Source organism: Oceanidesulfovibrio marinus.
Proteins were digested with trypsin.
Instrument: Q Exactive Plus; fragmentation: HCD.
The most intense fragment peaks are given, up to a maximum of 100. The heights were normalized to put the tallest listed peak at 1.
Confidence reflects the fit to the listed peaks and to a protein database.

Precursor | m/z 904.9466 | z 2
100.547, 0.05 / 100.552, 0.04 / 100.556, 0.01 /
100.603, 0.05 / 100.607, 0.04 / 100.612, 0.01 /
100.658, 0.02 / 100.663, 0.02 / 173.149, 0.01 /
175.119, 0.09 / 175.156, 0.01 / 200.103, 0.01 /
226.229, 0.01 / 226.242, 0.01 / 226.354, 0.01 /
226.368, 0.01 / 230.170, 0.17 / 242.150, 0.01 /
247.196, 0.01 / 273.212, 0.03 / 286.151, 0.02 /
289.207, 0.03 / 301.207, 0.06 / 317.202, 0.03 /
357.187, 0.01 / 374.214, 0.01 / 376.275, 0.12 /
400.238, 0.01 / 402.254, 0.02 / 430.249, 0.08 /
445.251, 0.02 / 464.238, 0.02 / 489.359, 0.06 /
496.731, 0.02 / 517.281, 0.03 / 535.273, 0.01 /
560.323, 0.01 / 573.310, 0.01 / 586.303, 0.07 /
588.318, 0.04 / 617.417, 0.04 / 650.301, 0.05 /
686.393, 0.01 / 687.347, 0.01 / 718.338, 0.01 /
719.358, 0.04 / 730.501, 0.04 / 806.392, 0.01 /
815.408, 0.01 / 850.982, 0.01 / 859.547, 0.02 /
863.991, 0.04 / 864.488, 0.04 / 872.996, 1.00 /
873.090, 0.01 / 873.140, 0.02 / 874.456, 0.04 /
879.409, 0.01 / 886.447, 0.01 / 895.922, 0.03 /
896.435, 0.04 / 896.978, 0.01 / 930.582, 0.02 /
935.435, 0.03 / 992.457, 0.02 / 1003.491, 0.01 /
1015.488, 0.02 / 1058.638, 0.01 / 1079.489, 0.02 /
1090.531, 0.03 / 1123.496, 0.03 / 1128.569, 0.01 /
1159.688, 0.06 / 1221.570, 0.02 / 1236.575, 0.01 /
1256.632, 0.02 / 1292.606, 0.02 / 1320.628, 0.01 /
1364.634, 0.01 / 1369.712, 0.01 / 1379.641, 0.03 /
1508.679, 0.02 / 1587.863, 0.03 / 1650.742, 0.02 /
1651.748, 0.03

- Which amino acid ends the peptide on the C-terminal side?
  R, arginine.

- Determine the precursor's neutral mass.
  1807.879 Da = 2 × (m/z − 1.00728).

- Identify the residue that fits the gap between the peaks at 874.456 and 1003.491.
  Here the gap is 129.035, a match for glutamate (E) with its residue mass of 129.043.

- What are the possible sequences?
  (+229.16)-AESAMSEGMLQAAQR, secure, 99%

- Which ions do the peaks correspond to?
  175.12 = y1, 230.17 = intact tag, 273.21 = a1, 286.15 = y2-NH3, 301.21 = b1, 357.19 = y3-NH3, 374.21 = y3, 402.25 = a2, 430.25 = b2, 445.25 = y4, 517.28 = b3, 560.32 = a4, 573.31 = y5, 588.32 = b4, 686.39 = y6, 719.36 = b5, 806.39 = b6, 874.46 = y8, 896.44 = p-NH3++, 935.44 = b7, 992.46 = b8, 1003.49 = y9, 1090.53 = y10, 1123.50 = b9, 1221.57 = y11, 1236.58 = b10, 1292.61 = y12, 1364.63 = b11, 1379.64 = y13, 1508.68 = y14

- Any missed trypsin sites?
  Zero.